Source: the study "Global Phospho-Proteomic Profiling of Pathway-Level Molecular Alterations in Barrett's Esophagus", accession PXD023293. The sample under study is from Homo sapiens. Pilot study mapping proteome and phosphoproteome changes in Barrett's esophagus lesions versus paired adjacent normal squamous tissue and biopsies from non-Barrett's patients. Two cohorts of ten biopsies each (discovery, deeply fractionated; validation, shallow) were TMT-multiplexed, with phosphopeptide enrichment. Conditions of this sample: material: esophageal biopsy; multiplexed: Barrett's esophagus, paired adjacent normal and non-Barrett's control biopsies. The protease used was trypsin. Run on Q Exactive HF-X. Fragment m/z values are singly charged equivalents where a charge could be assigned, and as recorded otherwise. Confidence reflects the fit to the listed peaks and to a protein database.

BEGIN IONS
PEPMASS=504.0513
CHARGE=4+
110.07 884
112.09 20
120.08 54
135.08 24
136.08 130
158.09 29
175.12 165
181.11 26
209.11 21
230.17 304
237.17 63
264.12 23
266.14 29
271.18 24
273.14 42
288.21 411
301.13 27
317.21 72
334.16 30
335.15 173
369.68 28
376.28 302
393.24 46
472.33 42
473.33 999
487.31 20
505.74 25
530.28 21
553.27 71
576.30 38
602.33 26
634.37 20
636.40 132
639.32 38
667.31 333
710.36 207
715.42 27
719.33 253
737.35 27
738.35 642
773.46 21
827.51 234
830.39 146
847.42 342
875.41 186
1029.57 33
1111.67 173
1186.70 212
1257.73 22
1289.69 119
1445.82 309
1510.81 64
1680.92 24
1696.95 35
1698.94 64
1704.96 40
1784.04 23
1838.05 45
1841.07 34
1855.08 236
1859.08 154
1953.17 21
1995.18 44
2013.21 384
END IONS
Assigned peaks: 110.07 [H immonium], 112.09 [R-NH3 immonium], 158.09 [y1-NH3], 175.12 [y1], 230.17 [whole tag], 530.28 [b3], 827.51 [y5], 1186.70 [b7], 1257.73 [b8], 2013.21 [p]
Sequence: (tmt)-GENALK(tmt)DAHSK(tmt)R, probability 90%
Modifications: a TMT 6/10/11-plex tag on the N-terminus, a TMT 6/10/11-plex tag on K6 and a TMT 6/10/11-plex tag on K11; Monoisotopic mass: 2012.1736 Da; Explained intensity: 26%; Bonds covered: 4 of 11; Protein: Keratin, type II cytoskeletal 4 (KRT4, P19013); Observed mass: 2012.176 Da; Stretches of unproven order: G1-N3, A4-D7, H9-K11